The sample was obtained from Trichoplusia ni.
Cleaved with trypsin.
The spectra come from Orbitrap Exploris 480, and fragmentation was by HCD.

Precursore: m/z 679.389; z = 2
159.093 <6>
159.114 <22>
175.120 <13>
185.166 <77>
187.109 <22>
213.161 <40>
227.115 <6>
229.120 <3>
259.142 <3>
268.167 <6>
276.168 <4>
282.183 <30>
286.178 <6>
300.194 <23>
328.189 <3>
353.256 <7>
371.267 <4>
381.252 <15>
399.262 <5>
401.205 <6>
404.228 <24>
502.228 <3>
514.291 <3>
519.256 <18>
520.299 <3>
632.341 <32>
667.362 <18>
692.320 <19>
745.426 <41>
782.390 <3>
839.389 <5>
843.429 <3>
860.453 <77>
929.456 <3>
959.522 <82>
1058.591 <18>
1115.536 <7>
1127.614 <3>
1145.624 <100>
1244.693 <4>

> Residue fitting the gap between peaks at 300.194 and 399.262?
The peaks are 99.068 apart, matching valine (V) with residue mass 99.068.

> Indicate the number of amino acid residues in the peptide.
Its length is 12 residues.

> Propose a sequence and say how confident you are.
LVSVVDIIDQTR
Chance of being right: 99%
Could also be: nothing close

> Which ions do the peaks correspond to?
internal VS-CO 159.114; y1 175.120; a2 185.166; internal VS 187.109; b2 213.161; internal DI 229.120; y2-NH3 259.142; internal VSV-H2O 268.167; y2 276.168; b3-H2O 282.183; internal VSV 286.178; b3 300.194; internal VDI 328.189; a4 371.267; b4-H2O 381.252; b4 399.262; internal SVVD 401.205; y3 404.228; y4-NH3 502.228; y4 519.256; y5 632.341; y6 745.426; y7-NH3 843.429; y7 860.453; y8 959.522; y9 1058.591; y10-H2O 1127.614; y10 1145.624; y11 1244.693

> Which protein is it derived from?
Large ribosomal subunit protein eL14 (LOC113496656, A0A7E5VUD1), residues 24 to 35.

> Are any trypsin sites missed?
No site was missed.